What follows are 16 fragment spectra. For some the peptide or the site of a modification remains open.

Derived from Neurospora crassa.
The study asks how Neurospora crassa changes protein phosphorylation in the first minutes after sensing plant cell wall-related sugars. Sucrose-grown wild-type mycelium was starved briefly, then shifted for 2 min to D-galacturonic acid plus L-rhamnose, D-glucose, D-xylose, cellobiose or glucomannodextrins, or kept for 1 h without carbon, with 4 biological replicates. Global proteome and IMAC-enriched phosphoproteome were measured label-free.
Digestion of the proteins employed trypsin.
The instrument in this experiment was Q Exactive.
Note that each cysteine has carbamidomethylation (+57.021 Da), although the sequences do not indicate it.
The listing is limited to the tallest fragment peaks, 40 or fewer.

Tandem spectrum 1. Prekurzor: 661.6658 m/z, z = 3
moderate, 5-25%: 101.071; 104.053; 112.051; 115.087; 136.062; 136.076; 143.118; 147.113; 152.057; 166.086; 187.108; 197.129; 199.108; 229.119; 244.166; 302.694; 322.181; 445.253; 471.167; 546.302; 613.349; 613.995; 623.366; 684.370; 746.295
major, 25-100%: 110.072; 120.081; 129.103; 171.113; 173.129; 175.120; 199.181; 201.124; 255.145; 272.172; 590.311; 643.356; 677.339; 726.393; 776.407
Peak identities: y1 (175.120), y2 (272.172), y5 (590.311), y6 (677.339), y7 (776.407), y8^2 (445.253), b2 (171.113), y2-NH3 (255.145), b7-H3PO4 (623.366), a2 (143.118), internal SI-CO (173.129), internal VS (187.108), internal PT (199.108), internal SI (201.124), imm F (120.081)
Assignment: LGGGRIS[Phospho]PTSSIVSGFNPR picked at isotope +1
Probability: 0.70
Other possibilities: LGGGRISPTS[Phospho]SIVSGFNPR picked at isotope +1 (prob. 0.10); LGGGRISPTSS[Phospho]IVSGFNPR picked at isotope +1 (prob. 0.05); LGGGRISPT[Phospho]SSIVSGFNPR picked at isotope +1 (prob. 0.05)
From protein: Protein CASP (NCU04124, Q1K7M7)

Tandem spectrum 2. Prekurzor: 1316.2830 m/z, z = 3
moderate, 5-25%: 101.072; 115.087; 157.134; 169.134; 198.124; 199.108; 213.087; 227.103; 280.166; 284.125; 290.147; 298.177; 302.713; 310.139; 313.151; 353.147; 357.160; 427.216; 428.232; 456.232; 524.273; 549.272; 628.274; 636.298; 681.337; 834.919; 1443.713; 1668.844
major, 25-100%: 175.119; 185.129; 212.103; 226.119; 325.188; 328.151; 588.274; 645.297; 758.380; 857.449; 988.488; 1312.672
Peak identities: y1 (175.119), y2 (290.147), y5 (588.274), y6 (645.297), y7 (758.380), y8 (857.449), y9 (988.488), y12 (1312.672), y13 (1443.713), y15^2 (834.919), b2 (185.129), y6-NH3 (628.274), a2 (157.134), internal PQ-CO (198.124), internal TP (199.108), internal PN (212.103), internal PD (213.087), internal PQ (226.119), internal PE (227.103), internal PVT-H2O (280.166), internal PDA (284.125), internal PVT (298.177), internal SPQ (313.151), internal PNI (325.188), internal PQM (357.160), internal MPNI (456.232), internal PQMPNI (681.337), imm Q (101.072)
Assignment: AIIPET[Phospho]PVTEFEDTPVSPDASPQMPNIMVLGPSNDR picked at isotope +2
Probability: 0.40
Other possibilities: AIIPETPVTEFEDTPVS[Phospho]PDASPQMPNIMVLGPSNDR picked at isotope +2 (prob. 0.15); AIIPETPVTEFEDTPVSPDAS[Phospho]PQMPNIMVLGPSNDR picked at isotope +2 (prob. 0.15); AIIPETPVTEFEDT[Phospho]PVSPDASPQMPNIMVLGPSNDR picked at isotope +2 (prob. 0.10)
From protein: DUF7624 domain-containing protein (NCU02606, V5IRH4)

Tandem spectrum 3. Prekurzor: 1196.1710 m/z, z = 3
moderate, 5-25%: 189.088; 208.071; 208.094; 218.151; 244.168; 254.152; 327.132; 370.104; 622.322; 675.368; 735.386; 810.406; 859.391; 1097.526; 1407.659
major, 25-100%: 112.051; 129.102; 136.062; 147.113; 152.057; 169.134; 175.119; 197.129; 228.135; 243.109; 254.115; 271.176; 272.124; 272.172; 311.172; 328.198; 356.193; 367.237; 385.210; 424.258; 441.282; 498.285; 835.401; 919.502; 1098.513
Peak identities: no ion series assigned
Assignment: no peptide assigned

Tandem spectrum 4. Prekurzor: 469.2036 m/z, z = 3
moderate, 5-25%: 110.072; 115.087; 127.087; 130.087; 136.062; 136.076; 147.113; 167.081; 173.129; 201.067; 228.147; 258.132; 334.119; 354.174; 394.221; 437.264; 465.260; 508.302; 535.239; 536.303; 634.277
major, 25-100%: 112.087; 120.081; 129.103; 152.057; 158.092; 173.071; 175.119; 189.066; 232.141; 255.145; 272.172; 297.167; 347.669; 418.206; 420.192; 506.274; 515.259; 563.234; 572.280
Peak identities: no ion series assigned
Assignment: no reliable match

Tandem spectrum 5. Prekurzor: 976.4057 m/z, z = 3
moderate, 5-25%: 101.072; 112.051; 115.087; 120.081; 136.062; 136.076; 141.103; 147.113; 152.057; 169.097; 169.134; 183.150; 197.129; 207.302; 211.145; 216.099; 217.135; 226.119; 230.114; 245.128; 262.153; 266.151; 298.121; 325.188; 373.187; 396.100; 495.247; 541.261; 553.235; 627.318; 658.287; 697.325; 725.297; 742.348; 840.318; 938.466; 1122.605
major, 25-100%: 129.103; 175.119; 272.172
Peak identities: y1 (175.119), y2 (272.172), y6 (725.297), y7 (840.318), y6-H3PO4 (627.318), y7-H3PO4 (742.348), y9-H3PO4 (938.466), y10-H3PO4^2 (553.235), b3-H2O (298.121), internal PLN (325.188), internal PFQ (373.187), internal PLNTD (541.261), imm Q (101.072), imm F (120.081)
Assignment: MSPLNTDSSPFQSSPM[Oxidation]S[Phospho]PVDNATS[Phospho]PR picked at isotope +1
Probability: 0.25
Other possibilities: MSPLNTDSSPFQSS[Phospho]PM[Oxidation]SPVDNATS[Phospho]PR picked at isotope +1 (prob. 0.10); MS[Phospho]PLNTDSSPFQSSPM[Oxidation]SPVDNATS[Phospho]PR picked at isotope +1 (prob. 0.05); MSPLNTDSS[Phospho]PFQSSPM[Oxidation]SPVDNATS[Phospho]PR picked at isotope +1 (prob. 0.05)

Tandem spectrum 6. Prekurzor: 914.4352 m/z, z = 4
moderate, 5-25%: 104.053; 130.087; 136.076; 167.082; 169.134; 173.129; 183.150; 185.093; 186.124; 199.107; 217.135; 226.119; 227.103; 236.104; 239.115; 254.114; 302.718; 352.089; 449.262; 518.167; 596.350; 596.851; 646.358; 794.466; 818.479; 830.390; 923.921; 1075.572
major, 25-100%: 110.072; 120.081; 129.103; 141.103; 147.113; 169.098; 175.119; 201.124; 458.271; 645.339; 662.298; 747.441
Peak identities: y1 (175.119), y7 (747.441), y8 (818.479), y9^2 (458.271), b2 (239.115), b5 (662.298), b7 (830.390), b16^2 (923.921), y9-H2O^2 (449.262), imm M (104.053), imm H (110.072), imm F (120.081), imm Y (136.076)
Assignment: HTM[Oxidation]YIPAMPVPDHPENPFPSS[Phospho]PSLPATASSIIR picked at isotope +1
Probability: 0.50
Other possibilities: HTM[Oxidation]YIPAMPVPDHPENPFPS[Phospho]SPSLPATASSIIR picked at isotope +1 (prob. 0.20); HTM[Oxidation]YIPAMPVPDHPENPFPSSPS[Phospho]LPATASSIIR picked at isotope +1 (prob. 0.15)
From protein: MHD domain-containing protein (NCU04427, Q7RZ47)

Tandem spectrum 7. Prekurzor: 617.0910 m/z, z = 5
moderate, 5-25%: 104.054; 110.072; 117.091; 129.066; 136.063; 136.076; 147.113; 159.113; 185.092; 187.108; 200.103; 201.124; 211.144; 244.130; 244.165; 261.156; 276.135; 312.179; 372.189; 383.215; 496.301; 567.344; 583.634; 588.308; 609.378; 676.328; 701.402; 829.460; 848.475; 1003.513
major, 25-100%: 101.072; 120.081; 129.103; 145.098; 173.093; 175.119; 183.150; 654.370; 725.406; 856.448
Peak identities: y1 (175.119), y2 (312.179), y3 (383.215), y4 (496.301), y5 (567.344), y6 (654.370), y7 (725.406), y8 (856.448), y9 (1003.513), y13^2 (676.328), b2 (173.093), b3 (244.130), b4 (372.189), a2 (145.098), internal SV-CO (159.113), internal PI-CO (183.150), internal PS (185.092), internal SV (187.108), internal AQ (200.103), internal IS (201.124), internal PI (211.144), internal QF (276.135), imm Q (101.072), imm M (104.054), imm H (110.072), imm F (120.081)
Assignment: TAAQFSVS[Phospho]PSTFQSPISSSSFMASALAHR picked at isotope +1
Probability: 0.35
Other possibilities: TAAQFSVSPSTFQS[Phospho]PISSSSFMASALAHR picked at isotope +1 (prob. 0.30); TAAQFS[Phospho]VSPSTFQSPISSSSFMASALAHR picked at isotope +1 (prob. 0.10); TAAQFSVSPS[Phospho]TFQSPISSSSFMASALAHR picked at isotope +1 (prob. 0.05)
From protein: 2-oxoglutarate reductase (NCU01439, Q7RWH3)

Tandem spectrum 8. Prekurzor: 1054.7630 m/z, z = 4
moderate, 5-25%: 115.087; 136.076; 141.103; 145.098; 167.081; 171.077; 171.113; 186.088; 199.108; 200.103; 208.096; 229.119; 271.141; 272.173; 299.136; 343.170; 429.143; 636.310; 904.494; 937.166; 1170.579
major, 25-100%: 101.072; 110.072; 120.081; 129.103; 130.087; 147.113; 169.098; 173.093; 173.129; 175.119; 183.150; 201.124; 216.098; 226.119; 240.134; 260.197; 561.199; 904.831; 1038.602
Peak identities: y1 (147.113), y2 (260.197), y19^2 (1038.602), y25^3 (937.166), b2 (216.098), y1-H2O (129.103), y1-NH3 (130.087), b3-H2O (299.136), b6-NH3 (561.199), a1 (101.072)
Assignment: QSTM[Oxidation]GGLQDDEEVPSRPES[Phospho]PAPTQRPQDLTLSLANILK picked at isotope +1
Probability: 0.35
Other possibilities: QSTM[Oxidation]GGLQDDEEVPS[Phospho]RPESPAPTQRPQDLTLSLANILK picked at isotope +1 (prob. 0.15); QSTM[Oxidation]GGLQDDEEVPSRPESPAPTQRPQDLTLS[Phospho]LANILK picked at isotope +1 (prob. 0.05)

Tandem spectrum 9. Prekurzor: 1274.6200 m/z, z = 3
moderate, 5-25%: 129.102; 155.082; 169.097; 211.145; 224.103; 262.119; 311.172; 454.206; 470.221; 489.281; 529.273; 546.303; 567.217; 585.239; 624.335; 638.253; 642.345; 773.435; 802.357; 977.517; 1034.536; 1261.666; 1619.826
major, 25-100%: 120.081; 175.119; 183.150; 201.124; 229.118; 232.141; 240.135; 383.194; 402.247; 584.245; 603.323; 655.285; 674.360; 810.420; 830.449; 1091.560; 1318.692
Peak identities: y1 (175.119), y2 (232.141), y4 (402.247), y5 (489.281), y6 (546.303), y7 (603.323), y8 (674.360), y9 (773.435), y10 (830.449), y11 (977.517), y12 (1034.536), y13 (1091.560), y15 (1261.666), y16 (1318.692), y19 (1619.826), y19^2 (810.420), y6-NH3 (529.273), b5-NH3 (584.245), b6-NH3 (655.285), b7-NH3 (802.357), internal PG (155.082), internal PI-CO (183.150), internal SI (201.124), internal PI (211.145), internal DL (229.118), internal FN (262.119), internal PIGD (383.194), internal PIGDLQ (624.335), imm F (120.081)
Assignment: QPFNNAFGTSIFS[Phospho]PIGDLQSPGFGGLGGFGVAGGSGLGR picked at isotope +1
Probability: 0.35
Other possibilities: QPFNNAFGTS[Phospho]IFSPIGDLQSPGFGGLGGFGVAGGSGLGR picked at isotope +1 (prob. 0.15); QPFNN[Deamidated]AFGTSIFS[Phospho]PIGDLQSPGFGGLGGFGVAGGSGLGR (prob. 0.10); QPFNNAFGT[Phospho]SIFSPIGDLQSPGFGGLGGFGVAGGSGLGR picked at isotope +1 (prob. 0.10)

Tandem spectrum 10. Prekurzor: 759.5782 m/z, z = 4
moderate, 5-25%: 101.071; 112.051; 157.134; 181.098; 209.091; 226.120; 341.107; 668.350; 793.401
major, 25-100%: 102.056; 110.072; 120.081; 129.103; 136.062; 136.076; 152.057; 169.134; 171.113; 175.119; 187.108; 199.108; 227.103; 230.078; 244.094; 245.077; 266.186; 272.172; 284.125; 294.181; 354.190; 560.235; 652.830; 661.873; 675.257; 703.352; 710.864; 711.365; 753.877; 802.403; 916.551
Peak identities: y1 (175.119), y2 (272.172), b3 (230.078), y13-H3PO4^2 (652.830), y14-H3PO4^2 (703.352), y15-H3PO4^2 (753.877), y16-H3PO4^2 (802.403), b4-H2O (341.107), internal PEG (284.125), internal PEGFE (560.235), internal PEGFED (675.257), imm Q (101.071), imm E (102.056), imm H (110.072), imm F (120.081)
Assignment: GGDEQPEGFEDATPTTS[Phospho]GPSSGHSPTRPR picked at isotope +1
Probability: 0.60
Other possibilities: GGDEQPEGFEDATPTTSGPSSGHS[Phospho]PTRPR picked at isotope +1 (prob. 0.10); GGDEQPEGFEDATPTTSGPS[Phospho]SGHSPTRPR picked at isotope +1 (prob. 0.05)

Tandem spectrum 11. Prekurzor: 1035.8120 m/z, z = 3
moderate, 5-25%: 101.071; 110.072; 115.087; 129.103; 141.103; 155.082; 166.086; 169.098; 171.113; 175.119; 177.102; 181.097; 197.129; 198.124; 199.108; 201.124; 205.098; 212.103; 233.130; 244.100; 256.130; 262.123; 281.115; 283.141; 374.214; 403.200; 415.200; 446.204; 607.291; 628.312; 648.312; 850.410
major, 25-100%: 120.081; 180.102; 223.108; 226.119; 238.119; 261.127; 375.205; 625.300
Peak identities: y1 (166.086), y2 (223.108), y6 (625.300), y8 (850.410), b2 (261.127), b3 (374.214), y2-H2O (205.098), y6-H2O (607.291), b2-CH4SO (197.129), a2 (233.130), internal GPG (212.103), internal AGP (226.119), internal PTG-H2O (238.119), internal PTG (256.130), internal PGQ (283.141), internal PTGF (403.200), internal PYGQ (446.204), internal PQPTGF (628.312), imm Q (101.071), imm F (120.081)
Assignment: LM[Oxidation]ITAGPGQAS[Phospho]PAPYGQTNGFVPQPTGFGF picked at isotope +1
Probability: 0.45
Other possibilities: LM[Oxidation]ITAGPGQASPAPYGQT[Phospho]NGFVPQPTGFGF picked at isotope +1 (prob. 0.05)

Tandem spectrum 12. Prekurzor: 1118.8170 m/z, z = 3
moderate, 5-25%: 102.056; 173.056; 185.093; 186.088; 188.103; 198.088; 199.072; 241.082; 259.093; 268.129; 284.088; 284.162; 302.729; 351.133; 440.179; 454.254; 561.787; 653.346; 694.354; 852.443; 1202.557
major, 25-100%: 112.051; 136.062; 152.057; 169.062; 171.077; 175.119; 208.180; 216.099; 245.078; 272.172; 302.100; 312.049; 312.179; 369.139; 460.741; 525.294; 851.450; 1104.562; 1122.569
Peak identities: y1 (175.119), y2 (312.179), y4 (454.254), y5 (525.294), y6 (653.346), y8 (851.450), y11 (1122.569), y11^2 (561.787), b2 (216.099), y9-H2O^2 (460.741), y11-H2O (1104.562), b2-H2O (198.088), b2-NH3 (199.072), a2 (188.103), internal AGG (186.088), imm E (102.056)
Assignment: QSSTASDESVEAVS[Phospho]PTSSAGGTDPSSPTQAAAHR picked at isotope +1
Probability: 0.25
Other possibilities: QSSTASDESVEAVSPTSS[Phospho]AGGTDPSSPTQAAAHR picked at isotope +1 (prob. 0.05); QSS[Phospho]TASDESVEAVSPTSSAGGTDPSSPTQAAAHR picked at isotope +1 (prob. 0.05); QSSTAS[Phospho]DESVEAVSPTSSAGGTDPSSPTQAAAHR picked at isotope +1 (prob. 0.05)

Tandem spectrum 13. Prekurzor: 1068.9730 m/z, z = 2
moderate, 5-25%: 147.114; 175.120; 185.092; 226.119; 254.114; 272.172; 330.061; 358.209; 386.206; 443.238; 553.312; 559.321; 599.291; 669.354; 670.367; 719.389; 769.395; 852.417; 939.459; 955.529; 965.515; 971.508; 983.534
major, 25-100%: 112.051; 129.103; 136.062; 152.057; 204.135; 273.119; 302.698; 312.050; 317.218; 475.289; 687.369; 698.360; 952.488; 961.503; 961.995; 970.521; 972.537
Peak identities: y1 (147.114), y2 (204.135), y3 (317.218), y5 (475.289), y7 (687.369), b4 (443.238), y1-H2O (129.103), y7-H2O (669.354), b6-H3PO4 (599.291), b7-H3PO4 (698.360), b8-H3PO4 (769.395), b10-H3PO4 (983.534)
Assignment: RNTASS[Phospho]VATLSS[Phospho]NPDGTLGK picked at isotope +1
Probability: 0.45
Other possibilities: RNTAS[Phospho]SVATLSS[Phospho]NPDGTLGK picked at isotope +1 (prob. 0.20); RNTASS[Phospho]VATLS[Phospho]SNPDGTLGK picked at isotope +1 (prob. 0.20); RNTAS[Phospho]SVATLS[Phospho]SNPDGTLGK picked at isotope +1 (prob. 0.05)
From protein: GTPase-activating protein GYP5 (NCU08499, Q7RUP0)

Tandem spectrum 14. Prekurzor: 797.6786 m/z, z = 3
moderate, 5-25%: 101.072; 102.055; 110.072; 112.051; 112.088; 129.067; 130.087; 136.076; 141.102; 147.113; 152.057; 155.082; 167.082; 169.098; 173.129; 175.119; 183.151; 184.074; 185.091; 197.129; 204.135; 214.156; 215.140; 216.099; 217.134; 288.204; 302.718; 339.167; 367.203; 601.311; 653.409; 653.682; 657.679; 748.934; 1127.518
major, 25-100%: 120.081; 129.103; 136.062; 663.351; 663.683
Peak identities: y1 (147.113), y2 (204.135), y3 (367.203), y5 (601.311), y1-H2O (129.103), y1-NH3 (130.087), y11-H3PO4 (1127.518), b3-NH3 (339.167), a1 (101.072), a2 (214.156), imm H (110.072), imm F (120.081), imm Y (136.076)
Assignment: QLNSDGPFSAFPASSDS[Phospho]PHYGK picked at isotope +2
Probability: 0.35
Other possibilities: QLNSDGPFSAFPASS[Phospho]DSPHYGK picked at isotope +2 (prob. 0.10); QLNSDGPFSAFPAS[Phospho]SDSPHYGK picked at isotope +2 (prob. 0.10)

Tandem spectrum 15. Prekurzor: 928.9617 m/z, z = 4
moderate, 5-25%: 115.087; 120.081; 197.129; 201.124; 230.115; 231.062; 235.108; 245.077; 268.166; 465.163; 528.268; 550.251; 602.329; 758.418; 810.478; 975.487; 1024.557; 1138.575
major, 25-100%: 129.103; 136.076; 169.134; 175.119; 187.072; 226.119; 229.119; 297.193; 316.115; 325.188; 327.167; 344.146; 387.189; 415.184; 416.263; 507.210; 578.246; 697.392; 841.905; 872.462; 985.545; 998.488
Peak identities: no ion series assigned
Assignment: unknown

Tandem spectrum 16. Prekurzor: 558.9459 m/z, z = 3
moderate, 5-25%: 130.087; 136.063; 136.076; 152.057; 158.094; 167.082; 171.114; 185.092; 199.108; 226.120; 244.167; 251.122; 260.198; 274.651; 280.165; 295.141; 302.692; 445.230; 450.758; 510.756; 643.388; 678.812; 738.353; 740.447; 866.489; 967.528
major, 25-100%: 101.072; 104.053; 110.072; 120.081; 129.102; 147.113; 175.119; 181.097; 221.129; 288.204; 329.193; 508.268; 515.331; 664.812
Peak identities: y1 (175.119), y2 (288.204), y4 (515.331), y5 (643.388), y6 (740.447), b2 (199.108), y1-NH3 (158.094), y8-H3PO4 (866.489), y9-H3PO4 (967.528), b2-H2O (181.097), b3-H2O (280.165), a2 (171.114), imm Q (101.072)
Assignment: PTVPSQTGS[Phospho]PQQVIR
Probability: 0.90
Matched intensity: 33% | From protein: Uncharacterized protein (NCU03174, V5IR01)